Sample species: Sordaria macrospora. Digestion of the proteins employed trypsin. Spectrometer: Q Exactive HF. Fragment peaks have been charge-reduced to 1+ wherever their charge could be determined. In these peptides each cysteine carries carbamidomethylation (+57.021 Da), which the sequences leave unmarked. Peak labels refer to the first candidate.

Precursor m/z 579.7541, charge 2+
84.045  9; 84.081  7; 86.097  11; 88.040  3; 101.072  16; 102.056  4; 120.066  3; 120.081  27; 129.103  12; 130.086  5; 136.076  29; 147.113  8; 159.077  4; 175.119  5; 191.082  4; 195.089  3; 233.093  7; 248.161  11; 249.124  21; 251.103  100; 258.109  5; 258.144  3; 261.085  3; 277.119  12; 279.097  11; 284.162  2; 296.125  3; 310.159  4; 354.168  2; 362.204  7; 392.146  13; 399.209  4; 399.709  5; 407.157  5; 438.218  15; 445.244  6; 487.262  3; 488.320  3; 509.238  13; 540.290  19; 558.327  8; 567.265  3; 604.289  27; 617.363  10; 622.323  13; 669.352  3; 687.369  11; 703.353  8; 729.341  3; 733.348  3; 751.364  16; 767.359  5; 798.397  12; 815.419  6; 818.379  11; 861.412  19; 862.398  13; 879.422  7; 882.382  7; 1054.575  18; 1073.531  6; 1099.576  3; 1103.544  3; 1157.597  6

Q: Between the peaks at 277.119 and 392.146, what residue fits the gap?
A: The gap equals 115.027 and corresponds to aspartate (D), which has a residue mass of 115.027.

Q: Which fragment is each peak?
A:
- 175.119: y1
- 604.289: y5
- 767.359: y6
- 882.382: y7
- 277.119: b2
- 392.146: b3
- 540.290: y5-CH4SO
- 703.353: y6-CH4SO
- 818.379: y7-CH4SO
- 249.124: a2
- 84.045: imm E-H2O
- 88.040: imm D
- 101.072: imm Q
- 102.056: imm E
- 120.081: imm F
- 136.076: imm Y

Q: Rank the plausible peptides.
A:
  FEDYPQM(+15.99)GR, probability 90%

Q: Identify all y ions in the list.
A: y1, y5, y6 and y7.

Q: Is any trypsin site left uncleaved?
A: Missed sites: 0.

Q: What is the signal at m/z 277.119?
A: m/z 277.119: b2, the first 2 residues (FE), charge 1+.

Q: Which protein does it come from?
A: Elongation factor 1-alpha (SMACR_03426, A0A8S8ZCE2), residues 701 to 709.